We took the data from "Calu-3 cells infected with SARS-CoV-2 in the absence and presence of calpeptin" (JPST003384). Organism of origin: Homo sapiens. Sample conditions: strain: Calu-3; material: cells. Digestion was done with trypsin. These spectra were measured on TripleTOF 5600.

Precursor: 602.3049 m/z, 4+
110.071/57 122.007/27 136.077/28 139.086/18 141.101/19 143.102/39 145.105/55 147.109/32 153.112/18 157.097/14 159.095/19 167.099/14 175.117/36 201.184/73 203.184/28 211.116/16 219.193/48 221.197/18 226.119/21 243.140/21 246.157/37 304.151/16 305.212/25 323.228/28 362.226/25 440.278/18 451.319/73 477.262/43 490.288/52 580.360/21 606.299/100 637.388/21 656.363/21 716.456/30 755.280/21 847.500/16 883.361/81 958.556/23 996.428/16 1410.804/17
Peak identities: y1 = 451.319, y2 = 637.388, y5 = 958.556, y9++ = 656.363, y10 = 1410.804, b2 = 477.262, b3 = 606.299, b5 = 883.361, b6 = 996.428, int GPA = 226.119, Imm-H = 110.071, tag ion = 305.212
Best candidate: (+304.21)-GDEC(+45.99)QLVGPAQPSHWK(+304.21)
Chance of being right: 90%
Modifications: an iTRAQ 8-plex tag on the N-terminus, methylthio (MMTS) blocking on C4 and an iTRAQ 8-plex tag on K16; Mass error: -7.3 ppm; Intensity explained: 39%; Bonds covered: 8 of 15; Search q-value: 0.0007